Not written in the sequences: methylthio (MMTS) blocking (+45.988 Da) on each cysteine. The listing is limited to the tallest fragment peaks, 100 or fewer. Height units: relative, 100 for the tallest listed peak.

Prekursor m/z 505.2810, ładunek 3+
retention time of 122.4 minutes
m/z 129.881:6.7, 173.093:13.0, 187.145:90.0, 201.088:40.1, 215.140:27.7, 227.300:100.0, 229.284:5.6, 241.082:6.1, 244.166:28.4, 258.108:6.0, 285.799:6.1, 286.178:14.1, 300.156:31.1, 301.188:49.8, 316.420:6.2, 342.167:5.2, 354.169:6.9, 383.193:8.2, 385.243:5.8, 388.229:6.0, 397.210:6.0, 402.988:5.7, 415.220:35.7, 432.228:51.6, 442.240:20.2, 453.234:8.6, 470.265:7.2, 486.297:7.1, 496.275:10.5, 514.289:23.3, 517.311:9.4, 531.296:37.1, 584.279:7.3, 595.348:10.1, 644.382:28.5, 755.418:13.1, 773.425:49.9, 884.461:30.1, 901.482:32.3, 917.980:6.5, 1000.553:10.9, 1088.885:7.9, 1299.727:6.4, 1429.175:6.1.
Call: TIAEVVQELVMGPK (0.99)
Monoisotopic mass: 1512.8222 Da; Error: -0.7 ppm; Explained intensity: 75%; Cleavages seen: 11 of 13; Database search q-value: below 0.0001; Precursor neutral mass: 1512.821 Da
Assigned peaks:
int. AE-CO: 173.093
a2: 187.145
int. AE: 201.088
b2: 215.140
y2: 244.166
int. QE: 258.108
b3: 286.178
int. AEV: 300.156
y3: 301.188
b4-H2O: 397.210
b4: 415.220
y4: 432.228
y8-H2O^2: 442.240
int. VQEL: 470.265
a5: 486.297
b5-H2O: 496.275
b5: 514.289
y5: 531.296
b6-H2O: 595.348
y6: 644.382
y7-H2O: 755.418
y7: 773.425
y8-NH3: 884.461
y8: 901.482
y9: 1000.553

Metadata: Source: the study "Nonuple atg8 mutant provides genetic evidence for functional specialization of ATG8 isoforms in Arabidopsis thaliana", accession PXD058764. Sample from Arabidopsis thaliana. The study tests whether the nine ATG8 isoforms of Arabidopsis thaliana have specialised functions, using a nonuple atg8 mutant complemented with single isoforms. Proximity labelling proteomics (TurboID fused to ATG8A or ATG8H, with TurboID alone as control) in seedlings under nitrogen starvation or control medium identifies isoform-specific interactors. The sample: strain: Col-0; material: seedlings, 7-day-old; extract: streptavidin pull-down of biotinylated proteins, on-bead trypsin digest. Proteolytic enzyme: trypsin. These are HCD spectra acquired on Orbitrap Exploris 480.